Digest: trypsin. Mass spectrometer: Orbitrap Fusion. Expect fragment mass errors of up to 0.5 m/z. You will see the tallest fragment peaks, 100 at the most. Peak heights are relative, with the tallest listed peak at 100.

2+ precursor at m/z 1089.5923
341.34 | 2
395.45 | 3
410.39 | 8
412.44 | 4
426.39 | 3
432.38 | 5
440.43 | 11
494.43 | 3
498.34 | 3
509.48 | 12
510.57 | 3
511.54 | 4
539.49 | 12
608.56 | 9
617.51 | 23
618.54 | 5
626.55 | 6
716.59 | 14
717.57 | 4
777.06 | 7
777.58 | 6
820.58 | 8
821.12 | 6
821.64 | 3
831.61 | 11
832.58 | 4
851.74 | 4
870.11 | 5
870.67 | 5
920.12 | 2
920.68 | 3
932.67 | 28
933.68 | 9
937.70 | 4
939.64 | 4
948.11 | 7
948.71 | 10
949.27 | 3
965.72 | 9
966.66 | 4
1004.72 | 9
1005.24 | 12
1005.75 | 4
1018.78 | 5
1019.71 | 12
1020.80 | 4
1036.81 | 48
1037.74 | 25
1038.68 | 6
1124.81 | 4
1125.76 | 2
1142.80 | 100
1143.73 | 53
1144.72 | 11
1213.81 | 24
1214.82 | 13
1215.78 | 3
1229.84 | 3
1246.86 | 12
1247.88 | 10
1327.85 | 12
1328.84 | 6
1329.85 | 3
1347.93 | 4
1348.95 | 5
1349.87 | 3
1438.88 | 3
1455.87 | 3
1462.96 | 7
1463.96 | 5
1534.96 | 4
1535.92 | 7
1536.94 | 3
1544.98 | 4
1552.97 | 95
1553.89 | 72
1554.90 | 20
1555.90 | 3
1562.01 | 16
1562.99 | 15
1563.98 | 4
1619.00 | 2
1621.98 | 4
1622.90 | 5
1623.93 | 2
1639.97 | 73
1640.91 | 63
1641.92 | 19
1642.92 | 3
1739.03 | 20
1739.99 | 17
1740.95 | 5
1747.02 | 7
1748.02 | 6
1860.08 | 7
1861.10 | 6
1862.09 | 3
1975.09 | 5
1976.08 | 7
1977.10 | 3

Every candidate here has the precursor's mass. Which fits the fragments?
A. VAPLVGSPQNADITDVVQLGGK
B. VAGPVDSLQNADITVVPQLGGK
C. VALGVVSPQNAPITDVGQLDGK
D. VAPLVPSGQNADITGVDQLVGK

It's C: VALGVVSPQNAPITDVGQLDGK. A count of matched b and y ions gives 10 for A, 8 for B, 32 for C and 6 for D.

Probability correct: 99%
Peak annotations: 1142.80 (y11) | 1552.97 (y15) | 1639.97 (y16) | 1553.89 (y15 M+1) | 1640.91 (y16 M+1) | 1143.73 (y11 M+1) | 1036.81 (b11) | 932.67 (y9) | 1037.74 (b11 M+1) | 1213.81 (y12) | 617.51 (y6) | 1739.03 (y17) | 1739.99 (y17 M+1) | 1562.01 (b16) | 1562.99 (b16 M+1) | 716.59 (y7) | 1214.82 (y12 M+1) | 1327.85 (y13) | 1246.86 (b13) | 539.49 (b6) | 1019.71 (b11-NH3) | 831.61 (y8) | 440.43 (b5) | 948.71 (b10-NH3) | 1247.88 (b13 M+1) | 608.56 (b7-H2O) | 933.68 (y9 M+1) | 1004.72 (y20^2+) | 965.72 (b10) | 820.58 (y16^2+) | 948.11 (y19^2+) | 777.06 (y15^2+) | 1462.96 (b15) | 1747.02 (b18) | 1976.08 (b20 M+1) | 1860.08 (b19) | 1535.92 (y15-NH3) | 1861.10 (b19 M+1) | 1328.84 (y13 M+1) | 1748.02 (b18 M+1) | 626.55 (b7) | 1018.78 (b11-H2O) | 1622.90 (y16-NH3) | 1463.96 (b15 M+1) | 1975.09 (b20) | 432.38 (y4) | 870.11 (y17^2+) | 618.54 (y6 M+1) | 1348.95 (b14 M+1) | 717.57 (y7 M+1) | 1347.93 (b14) | 966.66 (b10 M+1) | 851.74 (b9) | 1534.96 (y15-H2O) | 511.54 (a6) | 1020.80 (b11-NH3 M+1) | 1544.98 (b16-NH3) | 1124.81 (y11-H2O) | 937.70 (a10) | 412.44 (a5) | 832.58 (y8 M+1) | 1621.98 (y16-H2O) | 1455.87 (y14) | 1438.88 (y14-NH3) | 1536.94 (y15-NH3 M+1) | 1229.84 (b13-NH3) | 1619.00 (b17) | 1623.93 (y16-NH3 M+1) | 341.34 (b4)